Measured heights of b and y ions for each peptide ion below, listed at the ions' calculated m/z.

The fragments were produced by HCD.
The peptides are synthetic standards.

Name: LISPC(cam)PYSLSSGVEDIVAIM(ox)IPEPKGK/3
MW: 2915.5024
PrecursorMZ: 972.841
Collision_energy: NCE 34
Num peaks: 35
147.113 3 y1
204.134 12 y2
227.175 31 b2
314.207 16 b3
328.192 2 y6++
332.229 4 y3
429.282 76 y4
514.794 2 y9++
550.313 5 y10++
558.325 3 y5
571.291 8 b5
599.847 4 y11++
655.377 100 y6
656.389 25 y12++
768.461 22 y7
831.407 5 b7
915.497 31 y8
918.439 5 b8
943.501 3 y18++
1028.581 19 y9
1031.523 5 b9
1043.559 2 y20++
1099.618 32 y10
1118.555 3 b10
1173.617 10 y22++
1198.686 17 y11
1262.609 3 b12
1302.158 3 y24++
1311.771 5 y12
1345.674 2 y25++
1361.677 2 b13
1426.797 5 y13
1555.840 4 y14
1605.746 5 b15
1885.994 2 y18

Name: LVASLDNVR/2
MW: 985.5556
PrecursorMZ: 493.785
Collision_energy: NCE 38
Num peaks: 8
175.119 53 y1
213.160 29 b2
388.230 23 y3
503.257 7 y4
616.341 12 y5
703.373 23 y6
774.410 100 y7
873.479 8 y8

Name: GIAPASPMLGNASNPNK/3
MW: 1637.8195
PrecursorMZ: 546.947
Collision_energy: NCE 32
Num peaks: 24
131.081 6 y2++
147.113 40 y1
171.113 100 b2
242.150 31 b3
261.156 4 y2
358.208 48 y3
472.251 9 y4
497.272 8 b6
523.258 6 y10++
559.283 11 y5
571.785 24 y11++
594.325 4 b7
615.301 10 y12++
630.321 22 y6
699.346 16 y14++
725.365 16 b8
734.864 6 y15++
744.363 21 y7
801.385 48 y8
914.469 14 y9
1045.510 3 y10
1142.562 16 y11
1229.594 5 y12
1300.631 3 y13

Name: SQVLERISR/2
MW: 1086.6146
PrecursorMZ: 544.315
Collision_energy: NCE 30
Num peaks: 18
175.119 45 y1
216.098 100 b2
262.151 11 y2
266.172 30 y4++
315.166 38 b3
375.235 13 y3
387.235 7 y6++
428.250 8 b4
436.769 12 y7++
500.799 8 y8++
531.336 17 y4
557.293 6 b5
660.379 6 y5
713.394 14 b6
773.463 10 y6
826.478 7 b7
872.531 9 y7
913.510 27 b8

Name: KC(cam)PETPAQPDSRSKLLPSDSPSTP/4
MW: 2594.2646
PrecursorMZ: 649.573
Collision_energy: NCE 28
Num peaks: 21
116.071 100 y1
217.118 12 y2
289.133 25 b2
357.168 6 b6++
392.687 4 b7++
606.272 4 b11++
616.276 11 b5
628.322 4 y18+++
703.353 5 b19+++
732.364 8 b20+++
737.369 3 y21+++
764.714 5 b21+++
784.366 13 b7
793.725 15 b22+++
793.905 4 y15++
827.408 22 b23+++
842.431 6 y16++
848.428 5 b15++
904.970 14 b16++
1098.042 4 b20++
1124.504 4 b10